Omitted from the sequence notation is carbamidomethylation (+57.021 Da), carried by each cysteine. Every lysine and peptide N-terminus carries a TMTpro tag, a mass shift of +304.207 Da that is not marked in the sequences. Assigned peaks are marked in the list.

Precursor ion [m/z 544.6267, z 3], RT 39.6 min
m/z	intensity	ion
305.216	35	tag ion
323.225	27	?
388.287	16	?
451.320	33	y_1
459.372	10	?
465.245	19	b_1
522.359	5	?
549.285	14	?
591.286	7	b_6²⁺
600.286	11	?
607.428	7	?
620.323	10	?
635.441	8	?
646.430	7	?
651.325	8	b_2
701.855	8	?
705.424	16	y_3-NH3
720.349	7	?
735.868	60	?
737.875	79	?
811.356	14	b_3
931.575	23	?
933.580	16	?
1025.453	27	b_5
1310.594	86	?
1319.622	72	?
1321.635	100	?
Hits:
1) CWCVDRK (very high, 98%)
Bonds covered: 5 of 6
Taxon: Homo sapiens

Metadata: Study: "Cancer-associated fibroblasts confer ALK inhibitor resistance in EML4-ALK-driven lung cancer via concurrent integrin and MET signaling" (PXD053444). Sample origin: Homo sapiens. Sample conditions: run type: fraction series; extract: whole proteome (no phospho-enrichment); tmt channels: vehicle (DMSO) or ALK inhibitor (AL1), monoculture or coculture with fibroblasts, 4 replicates each; fraction: 20. The peptides come from proteins digested with trypsin. Spectrometer: Q Exactive.